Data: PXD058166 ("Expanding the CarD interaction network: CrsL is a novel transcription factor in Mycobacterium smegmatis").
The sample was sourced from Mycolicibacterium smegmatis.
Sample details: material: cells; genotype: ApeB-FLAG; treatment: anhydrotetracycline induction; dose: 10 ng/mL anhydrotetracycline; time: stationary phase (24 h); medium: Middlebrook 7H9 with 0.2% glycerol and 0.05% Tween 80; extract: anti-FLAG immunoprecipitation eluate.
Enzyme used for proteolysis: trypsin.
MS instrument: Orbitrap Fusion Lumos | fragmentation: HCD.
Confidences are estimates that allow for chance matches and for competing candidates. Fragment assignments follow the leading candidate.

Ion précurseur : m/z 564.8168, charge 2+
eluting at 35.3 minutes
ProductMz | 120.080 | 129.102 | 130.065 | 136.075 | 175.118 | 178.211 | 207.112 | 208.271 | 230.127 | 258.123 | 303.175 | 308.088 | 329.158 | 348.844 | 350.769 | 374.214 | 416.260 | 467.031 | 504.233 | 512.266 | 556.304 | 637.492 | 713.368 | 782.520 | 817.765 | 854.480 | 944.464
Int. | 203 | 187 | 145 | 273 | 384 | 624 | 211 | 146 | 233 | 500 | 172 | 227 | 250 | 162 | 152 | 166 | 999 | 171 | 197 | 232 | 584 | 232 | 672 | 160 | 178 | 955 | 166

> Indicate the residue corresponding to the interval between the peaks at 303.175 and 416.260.
The gap is 113.085, which matches leucine or isoleucine (L/I), residue mass 113.084.

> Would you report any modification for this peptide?
No, nothing to report.

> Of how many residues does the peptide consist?
Length: 10 residues.

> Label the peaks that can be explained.
175.12	y1 +R
303.18	y3 +AG
416.26	y4 +L
258.12	b2 +AW
329.16	b3 +A
713.37	b6 +LRD
854.48	y8-NH3
230.13	a2
556.30	prec-NH3++

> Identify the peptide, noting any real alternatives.
AWALRDLAGR
P(correct): 99%

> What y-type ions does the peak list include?
y1, y3 and y4.

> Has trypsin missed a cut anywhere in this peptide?
Yes, 1; the enzyme did not cut after R5.

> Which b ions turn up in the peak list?
b2, b3 and b6.

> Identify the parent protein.
DUF5652 domain-containing protein (MSMEI_1160, I7G386), residues 28 to 37.